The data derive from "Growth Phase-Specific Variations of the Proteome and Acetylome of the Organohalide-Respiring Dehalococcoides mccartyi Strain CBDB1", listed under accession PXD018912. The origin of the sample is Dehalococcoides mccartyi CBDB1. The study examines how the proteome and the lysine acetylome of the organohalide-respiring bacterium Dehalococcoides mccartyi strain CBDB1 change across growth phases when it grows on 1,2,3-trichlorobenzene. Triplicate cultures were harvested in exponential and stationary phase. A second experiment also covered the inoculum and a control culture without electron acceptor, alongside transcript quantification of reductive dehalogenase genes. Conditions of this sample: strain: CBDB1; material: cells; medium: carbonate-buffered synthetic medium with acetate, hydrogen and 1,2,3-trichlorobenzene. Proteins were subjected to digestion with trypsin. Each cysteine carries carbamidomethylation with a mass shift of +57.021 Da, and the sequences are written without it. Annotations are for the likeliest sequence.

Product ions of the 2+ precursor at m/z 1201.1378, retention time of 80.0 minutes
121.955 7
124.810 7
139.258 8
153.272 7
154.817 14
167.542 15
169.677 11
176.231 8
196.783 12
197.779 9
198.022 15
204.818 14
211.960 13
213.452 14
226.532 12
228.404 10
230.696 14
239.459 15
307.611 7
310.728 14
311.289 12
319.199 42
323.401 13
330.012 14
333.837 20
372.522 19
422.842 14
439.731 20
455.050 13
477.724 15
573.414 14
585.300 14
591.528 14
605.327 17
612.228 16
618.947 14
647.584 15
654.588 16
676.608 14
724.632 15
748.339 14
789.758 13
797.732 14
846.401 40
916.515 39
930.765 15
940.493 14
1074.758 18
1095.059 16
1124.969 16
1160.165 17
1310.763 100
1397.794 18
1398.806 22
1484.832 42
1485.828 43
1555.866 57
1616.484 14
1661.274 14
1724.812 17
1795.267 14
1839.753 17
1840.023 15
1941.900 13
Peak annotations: y3 at 319.199; b8 at 846.401; y9 at 916.515; y22^2 at 1095.059; y13 at 1310.763; y14 at 1397.794; y14 M+1 at 1398.806; y15 at 1484.832; y15 M+1 at 1485.828; y16 at 1555.866
Candidates: {"VINM(+15.99)TDGVASSPALLGDNVIVATK": "fairly confident"}
Chemical formula: C103H177N27O36S | Calculated mass: 2400.2570 Da | Intensity explained: 36% | Bond coverage: 7 of 23 | Protein: Pyrrolo-quinoline quinone repeat domain-containing protein (cbdbA1016, A0A916KMR9) | Position in protein: 286-309 | Organism: Dehalococcoides mccartyi | Neutral mass: 2400.261 Da | Order not fixed by the main ion series: V1-I2, N3-V8, P12-L15, G16-V21, A22-K24